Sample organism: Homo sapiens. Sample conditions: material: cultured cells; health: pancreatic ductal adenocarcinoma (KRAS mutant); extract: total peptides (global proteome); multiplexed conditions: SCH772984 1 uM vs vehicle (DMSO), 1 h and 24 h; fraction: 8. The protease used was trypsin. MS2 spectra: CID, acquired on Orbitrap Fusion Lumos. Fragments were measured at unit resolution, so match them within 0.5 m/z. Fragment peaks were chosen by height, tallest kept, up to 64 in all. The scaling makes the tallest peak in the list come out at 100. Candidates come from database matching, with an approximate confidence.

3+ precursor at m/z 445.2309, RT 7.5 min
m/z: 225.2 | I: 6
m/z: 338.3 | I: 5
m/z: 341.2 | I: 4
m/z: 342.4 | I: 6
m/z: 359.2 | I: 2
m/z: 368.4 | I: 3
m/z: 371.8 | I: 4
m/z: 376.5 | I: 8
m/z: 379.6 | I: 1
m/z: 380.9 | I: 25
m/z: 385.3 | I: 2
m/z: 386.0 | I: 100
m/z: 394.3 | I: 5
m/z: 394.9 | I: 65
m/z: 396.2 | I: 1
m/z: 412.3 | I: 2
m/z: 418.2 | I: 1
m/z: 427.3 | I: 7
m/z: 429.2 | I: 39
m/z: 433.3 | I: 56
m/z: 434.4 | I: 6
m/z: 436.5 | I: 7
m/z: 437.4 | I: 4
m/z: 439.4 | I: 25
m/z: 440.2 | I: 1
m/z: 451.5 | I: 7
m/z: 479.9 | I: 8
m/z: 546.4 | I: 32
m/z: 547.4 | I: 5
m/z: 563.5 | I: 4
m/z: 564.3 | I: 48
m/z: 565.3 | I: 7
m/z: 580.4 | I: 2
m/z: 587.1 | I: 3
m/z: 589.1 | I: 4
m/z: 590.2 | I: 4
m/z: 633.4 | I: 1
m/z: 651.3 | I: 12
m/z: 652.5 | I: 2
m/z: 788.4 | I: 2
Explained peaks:
y5 433.3
y6 546.4
y7²⁺ 342.4
y8²⁺ 386.0
b3 564.3
b4 651.3
b5 788.4
b5²⁺ 394.9
b6²⁺ 451.5
b7²⁺ 479.9
b10²⁺ 580.4
parent-H2O³⁺ 439.4
y6 isotope 547.4
b3 isotope 565.3
b4 isotope 652.5
Rank 1: (+304.21)-SGDSHLGGGSR 99%
Modifications: a TMTpro tag on the N-terminus
Formula: C47[13C]7H89N17[15N]2O20
Precursor mass error: +0.1 ppm
Cleavages seen: 6 of 10
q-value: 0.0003
Organism: Homo sapiens
Neutral mass: 1332.671 Da
Order not shown by the fragments: S1-D3, G8-S10